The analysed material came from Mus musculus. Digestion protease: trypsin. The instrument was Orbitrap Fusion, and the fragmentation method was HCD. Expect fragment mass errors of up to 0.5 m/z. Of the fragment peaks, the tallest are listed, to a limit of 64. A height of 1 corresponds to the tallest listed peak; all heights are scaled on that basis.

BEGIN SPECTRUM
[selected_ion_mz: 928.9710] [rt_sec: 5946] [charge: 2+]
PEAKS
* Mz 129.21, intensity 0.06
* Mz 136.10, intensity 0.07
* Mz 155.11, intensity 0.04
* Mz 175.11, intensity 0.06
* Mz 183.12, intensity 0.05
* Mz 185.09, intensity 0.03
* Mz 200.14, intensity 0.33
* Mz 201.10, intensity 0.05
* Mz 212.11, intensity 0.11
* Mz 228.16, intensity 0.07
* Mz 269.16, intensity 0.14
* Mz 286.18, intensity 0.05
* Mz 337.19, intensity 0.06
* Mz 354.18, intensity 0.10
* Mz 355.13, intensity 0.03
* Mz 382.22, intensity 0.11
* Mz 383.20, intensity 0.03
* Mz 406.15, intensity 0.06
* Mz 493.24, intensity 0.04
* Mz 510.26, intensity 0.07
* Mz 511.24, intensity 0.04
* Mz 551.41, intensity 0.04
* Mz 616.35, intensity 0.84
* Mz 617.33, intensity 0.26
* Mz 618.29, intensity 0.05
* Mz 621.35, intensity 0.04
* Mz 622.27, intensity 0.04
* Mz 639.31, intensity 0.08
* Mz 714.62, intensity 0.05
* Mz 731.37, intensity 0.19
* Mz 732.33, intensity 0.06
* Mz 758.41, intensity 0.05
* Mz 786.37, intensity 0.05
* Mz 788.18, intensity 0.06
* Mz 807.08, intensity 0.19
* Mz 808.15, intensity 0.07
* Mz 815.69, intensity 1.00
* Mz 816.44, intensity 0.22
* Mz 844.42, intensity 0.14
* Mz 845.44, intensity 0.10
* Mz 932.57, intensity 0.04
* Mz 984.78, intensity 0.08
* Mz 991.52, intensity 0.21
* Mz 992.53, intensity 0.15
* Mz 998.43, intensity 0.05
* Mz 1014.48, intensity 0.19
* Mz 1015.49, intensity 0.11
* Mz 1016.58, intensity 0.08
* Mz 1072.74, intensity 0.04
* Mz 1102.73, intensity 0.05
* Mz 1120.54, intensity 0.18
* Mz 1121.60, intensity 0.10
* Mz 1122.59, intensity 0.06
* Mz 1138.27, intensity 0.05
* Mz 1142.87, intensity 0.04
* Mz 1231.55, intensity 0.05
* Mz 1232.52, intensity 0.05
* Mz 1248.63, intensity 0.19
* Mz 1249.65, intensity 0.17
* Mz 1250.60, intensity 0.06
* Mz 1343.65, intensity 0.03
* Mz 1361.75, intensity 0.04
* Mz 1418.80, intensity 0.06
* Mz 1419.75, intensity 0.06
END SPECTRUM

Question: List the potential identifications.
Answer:
  NIPNGLQEFLDPLCQR (99%)

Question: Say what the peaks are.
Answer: {"815.69": "y14++", "616.35": "y5", "200.14": "a2", "617.33": "y5 isotope", "991.52": "y8", "1248.63": "y10", "731.37": "y6", "1120.54": "y9", "1249.65": "y10 isotope", "992.53": "y8 isotope", "844.42": "y7", "1121.60": "y9 isotope", "228.16": "b2", "1418.80": "y12", "175.11": "y1", "1419.75": "y12 isotope", "732.33": "y6 isotope", "406.15": "y3", "286.18": "y2-NH3", "1231.55": "y10-NH3", "1232.52": "y10-NH3 isotope", "1361.75": "y11", "1343.65": "y11-H2O"}

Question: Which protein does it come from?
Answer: Afadin (Afdn, Q9QZQ1), residues 947 to 962.

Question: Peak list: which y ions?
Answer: y1, y3, y5, y6, y7, y8, y9, y10, y11, y12 and y14.